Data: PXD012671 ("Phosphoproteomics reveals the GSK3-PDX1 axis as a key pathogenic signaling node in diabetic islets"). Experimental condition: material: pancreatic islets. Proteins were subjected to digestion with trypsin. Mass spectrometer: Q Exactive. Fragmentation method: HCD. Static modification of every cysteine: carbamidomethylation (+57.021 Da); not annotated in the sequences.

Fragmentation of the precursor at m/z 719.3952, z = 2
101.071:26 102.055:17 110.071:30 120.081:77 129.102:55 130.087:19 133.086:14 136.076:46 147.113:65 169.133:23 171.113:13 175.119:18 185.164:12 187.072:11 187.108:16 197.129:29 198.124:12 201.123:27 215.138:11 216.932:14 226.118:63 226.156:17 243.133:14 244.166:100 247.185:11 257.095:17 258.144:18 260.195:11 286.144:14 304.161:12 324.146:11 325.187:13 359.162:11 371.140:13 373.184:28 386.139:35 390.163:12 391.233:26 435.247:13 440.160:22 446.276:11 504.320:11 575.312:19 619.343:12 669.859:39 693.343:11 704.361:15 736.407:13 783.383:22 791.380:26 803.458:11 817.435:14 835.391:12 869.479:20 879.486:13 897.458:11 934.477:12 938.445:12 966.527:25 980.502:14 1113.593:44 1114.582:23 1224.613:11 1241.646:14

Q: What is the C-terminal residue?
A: K (lysine).

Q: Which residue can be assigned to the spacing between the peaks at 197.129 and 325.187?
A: Spacing 128.058 -> glutamine (Q), residue mass 128.059.

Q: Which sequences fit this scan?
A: VPQFSFLDIFPK 99%

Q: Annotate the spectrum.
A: 147.113 = y1 | 244.166 = y2 | 391.233 = y3 | 504.320 = y4 | 619.343 = y5 | 879.486 = y7 | 966.527 = y8 | 1113.593 = y9 | 1241.646 = y10 | 669.859 = y11++ | 197.129 = b2 | 325.187 = b3 | 934.477 = b8 | 129.102 = y1-H2O | 130.087 = y1-NH3 | 226.156 = y2-H2O | 1224.613 = y10-NH3 | 169.133 = a2 | 373.184 = internal PQF | 101.071 = Q immonium | 120.081 = F immonium

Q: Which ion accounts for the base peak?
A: At m/z 244.166: y2, corresponding to the last 2 residues (PK), charge 1+.

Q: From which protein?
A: E3 ubiquitin-protein ligase RNF213 (RNF213, Q63HN8, Homo sapiens), residues 2118 to 2129.